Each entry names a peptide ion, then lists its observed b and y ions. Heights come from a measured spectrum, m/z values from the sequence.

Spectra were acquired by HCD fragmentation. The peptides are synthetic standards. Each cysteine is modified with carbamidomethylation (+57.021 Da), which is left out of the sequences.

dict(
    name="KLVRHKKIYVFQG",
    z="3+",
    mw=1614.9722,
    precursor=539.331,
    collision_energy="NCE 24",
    ms2=[
    (204.0979,23,"y2"),
    (351.1663,5,"y3"),
    (502.3480,5,"b8++"),
    (583.8796,6,"b9++"),
    (633.4139,55,"b10++"),
    (634.4147,6,"b5"),
    (687.9039,6,"y11++"),
    (706.9481,100,"b11++"),
    (744.4459,11,"y12++")
]
)

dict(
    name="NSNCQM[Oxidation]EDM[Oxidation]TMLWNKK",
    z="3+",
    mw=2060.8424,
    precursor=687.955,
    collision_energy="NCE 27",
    ms2=[
    (147.1128,56,"y1"),
    (202.0822,65,"b2"),
    (316.1252,24,"b3"),
    (389.2507,16,"y3"),
    (534.2725,13,"y8++"),
    (575.3300,17,"y4"),
    (591.7859,11,"y9++"),
    (656.3073,38,"y10++"),
    (729.8250,60,"y11++"),
    (793.8542,47,"y12++"),
    (873.8695,85,"y13++"),
    (930.8910,100,"y14++"),
    (974.4070,30,"y15++")
]
)

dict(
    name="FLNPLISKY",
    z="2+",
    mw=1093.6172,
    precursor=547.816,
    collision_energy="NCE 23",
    ms2=[
    (182.0812,17,"y1"),
    (261.1598,61,"b2"),
    (310.1761,5,"y2"),
    (360.7182,4,"y6++"),
    (375.2027,49,"b3"),
    (397.2082,19,"y3"),
    (417.7396,34,"y7++"),
    (457.2789,3,"b8++"),
    (472.2554,2,"b4"),
    (474.2816,2,"y8++"),
    (510.2922,8,"y4"),
    (585.3395,6,"b5"),
    (623.3763,3,"y5"),
    (698.4236,12,"b6"),
    (720.4291,97,"y6"),
    (785.4556,3,"b7"),
    (834.4720,100,"y7"),
    (913.5505,6,"b8"),
    (947.5560,8,"y8")
]
)

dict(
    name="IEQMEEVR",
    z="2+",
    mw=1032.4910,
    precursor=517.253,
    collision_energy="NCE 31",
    ms2=[
    (175.1190,17,"y1"),
    (243.1339,39,"b2"),
    (266.6399,1,"y4++"),
    (274.1874,25,"y2"),
    (332.1602,3,"y5++"),
    (371.1925,13,"b3"),
    (396.1895,3,"y6++"),
    (403.2299,17,"y3"),
    (460.7108,1,"y7++"),
    (532.2725,31,"y4"),
    (663.3130,57,"y5"),
    (791.3716,100,"y6"),
    (920.4142,50,"y7")
]
)

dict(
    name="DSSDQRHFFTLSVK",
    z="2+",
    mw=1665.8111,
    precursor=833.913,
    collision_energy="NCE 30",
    ms2=[
    (147.1128,43,"y1"),
    (246.1812,28,"y2"),
    (333.2133,56,"y3"),
    (446.2973,23,"y4"),
    (487.2097,15,"b8++"),
    (547.3450,23,"y5"),
    (560.7440,40,"b9++"),
    (611.2678,62,"b10++"),
    (631.8538,100,"y10++"),
    (667.8098,58,"b11++"),
    (689.2849,17,"b6"),
    (711.3259,75,"b12++"),
    (760.8600,12,"b13++"),
    (776.3994,70,"y13++"),
    (826.3438,16,"b7"),
    (841.4818,14,"y7"),
    (973.4122,25,"b8"),
    (978.5407,16,"y8"),
    (1120.4806,23,"b9"),
    (1334.6124,28,"b11")
]
)

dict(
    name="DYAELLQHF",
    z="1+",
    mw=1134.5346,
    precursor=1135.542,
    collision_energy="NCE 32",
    ms2=[
    (279.0975,20,"b2"),
    (303.1452,100,"y2"),
    (350.1347,27,"b3"),
    (479.1772,66,"b4"),
    (544.2878,26,"y4"),
    (592.2613,73,"b5"),
    (705.3454,35,"b6")
]
)